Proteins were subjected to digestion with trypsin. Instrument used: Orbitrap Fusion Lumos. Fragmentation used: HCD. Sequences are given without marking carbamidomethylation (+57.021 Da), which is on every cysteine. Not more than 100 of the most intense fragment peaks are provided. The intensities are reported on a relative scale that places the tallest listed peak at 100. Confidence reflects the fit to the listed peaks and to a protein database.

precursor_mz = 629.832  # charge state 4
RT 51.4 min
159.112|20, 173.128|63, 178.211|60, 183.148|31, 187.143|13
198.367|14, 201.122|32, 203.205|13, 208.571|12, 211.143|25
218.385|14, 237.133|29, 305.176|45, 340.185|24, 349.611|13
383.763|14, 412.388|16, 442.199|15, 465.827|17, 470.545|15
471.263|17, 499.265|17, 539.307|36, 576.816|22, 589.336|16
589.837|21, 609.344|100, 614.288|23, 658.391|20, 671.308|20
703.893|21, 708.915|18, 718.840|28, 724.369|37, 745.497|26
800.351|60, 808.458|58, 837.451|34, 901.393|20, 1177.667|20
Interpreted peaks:
int. IS-CO	173.13
int. PI-CO	183.15
int. IS	201.12
int. PI	211.14
y5++	305.18
int. PIE	340.19
b9-H2O++	442.20
a5	471.26
b5	499.27
y15+++	539.31
y11++	589.34
y11++ isotope	589.84
y5	609.34
b6	614.29
b15-NH3++	718.84
y6	724.37
y15++	808.46
y7	837.45
b9	901.39
y11	1177.67
Match: RTGPSDSEAPIEVGGLLLDPISHR
How sure: probable, 90%
Could also be: none close
Share of listed intensity explained: 60%
Residues the ladder does not order: R1-S5, S7-A9, P10-V13, G14-L17, P20-R24